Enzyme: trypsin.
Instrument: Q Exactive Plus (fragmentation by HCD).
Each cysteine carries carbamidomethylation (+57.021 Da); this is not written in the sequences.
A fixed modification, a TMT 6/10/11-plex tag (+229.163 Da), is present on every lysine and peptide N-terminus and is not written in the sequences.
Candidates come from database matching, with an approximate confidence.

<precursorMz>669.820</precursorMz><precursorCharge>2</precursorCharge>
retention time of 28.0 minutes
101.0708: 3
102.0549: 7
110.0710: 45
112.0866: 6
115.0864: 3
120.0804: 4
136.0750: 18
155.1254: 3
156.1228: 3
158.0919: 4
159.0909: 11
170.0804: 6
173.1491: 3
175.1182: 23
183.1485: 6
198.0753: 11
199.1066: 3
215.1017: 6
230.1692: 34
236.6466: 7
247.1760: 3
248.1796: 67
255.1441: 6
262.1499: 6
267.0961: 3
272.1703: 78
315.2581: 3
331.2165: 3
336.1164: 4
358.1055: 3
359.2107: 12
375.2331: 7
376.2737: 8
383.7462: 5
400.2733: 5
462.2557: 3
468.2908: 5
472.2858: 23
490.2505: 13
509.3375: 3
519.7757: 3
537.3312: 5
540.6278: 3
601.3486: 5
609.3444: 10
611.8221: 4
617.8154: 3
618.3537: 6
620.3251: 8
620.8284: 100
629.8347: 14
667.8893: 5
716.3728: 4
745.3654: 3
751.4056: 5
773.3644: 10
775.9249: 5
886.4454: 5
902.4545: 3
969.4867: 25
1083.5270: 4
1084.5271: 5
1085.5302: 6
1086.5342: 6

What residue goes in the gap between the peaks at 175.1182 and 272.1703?
With a residue mass of 97.0528, proline (P) matches the gap of 97.0521.

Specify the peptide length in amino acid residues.
The peptide has 9 residues.

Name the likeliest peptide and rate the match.
  EMPGELT(+79.97)PR [0.99]

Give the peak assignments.
620.83,precursor-H3PO4++
272.17,y2
230.17,intact tag
969.49,b7-H3PO4
175.12,y1
490.25,b2
359.21,b1
773.36,b5
102.05,Imm-E
255.14,y2-NH3
112.09,Imm-R-NH3
468.29,y4-H3PO4
751.41,y7-H3PO4
886.45,b6
158.09,y1-NH3
462.26,a2
331.22,a1

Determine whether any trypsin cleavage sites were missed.
No missed cleavages.

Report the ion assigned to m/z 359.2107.
The peak at m/z 359.2107 comes from b1, that is, the first residue (E), charge 1+.